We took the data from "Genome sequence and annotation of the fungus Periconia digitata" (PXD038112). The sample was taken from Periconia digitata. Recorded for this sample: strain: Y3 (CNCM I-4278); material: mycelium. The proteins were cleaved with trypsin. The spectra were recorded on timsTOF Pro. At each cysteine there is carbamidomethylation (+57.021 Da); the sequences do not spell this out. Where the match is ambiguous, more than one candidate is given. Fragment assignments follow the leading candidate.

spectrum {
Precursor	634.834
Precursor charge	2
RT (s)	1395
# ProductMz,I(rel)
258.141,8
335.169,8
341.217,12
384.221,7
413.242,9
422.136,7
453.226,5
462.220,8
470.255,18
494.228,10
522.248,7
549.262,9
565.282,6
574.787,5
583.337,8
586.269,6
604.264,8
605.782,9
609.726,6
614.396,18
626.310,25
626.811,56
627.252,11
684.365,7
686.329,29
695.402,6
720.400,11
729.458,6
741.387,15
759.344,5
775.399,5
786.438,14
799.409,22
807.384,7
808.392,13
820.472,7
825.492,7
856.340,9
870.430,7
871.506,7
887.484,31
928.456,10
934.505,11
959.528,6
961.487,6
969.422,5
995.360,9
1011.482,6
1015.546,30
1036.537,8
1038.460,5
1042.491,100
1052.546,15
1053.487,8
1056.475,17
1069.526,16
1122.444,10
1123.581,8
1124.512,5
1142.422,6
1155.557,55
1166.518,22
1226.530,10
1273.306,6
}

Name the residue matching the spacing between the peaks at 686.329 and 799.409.
The observed gap, 113.080, agrees with the residue mass of leucine or isoleucine (L/I), 113.084.

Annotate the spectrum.
335.169 -> y3; 549.262 -> y5; 686.329 -> y6; 799.409 -> y7; 928.456 -> y8; 1042.491 -> y9; 1155.557 -> y10; 341.217 -> b3; 470.255 -> b4; 583.337 -> b5; 720.400 -> b6; 934.505 -> b8; 453.226 -> b4-NH3; 626.310 -> parent-NH3(2+)

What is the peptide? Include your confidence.
ILNEIHVDMGK (confidence 0.99)

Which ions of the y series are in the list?
y3, y5, y6, y7, y8, y9 and y10.

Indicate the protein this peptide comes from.
Glycogen debranching enzyme (PDIGIT_LOCUS14894, A0A9W4UTS3), residues 752 to 762.

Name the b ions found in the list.
b3, b4, b5, b6 and b8.

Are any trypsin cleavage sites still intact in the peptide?
None were missed.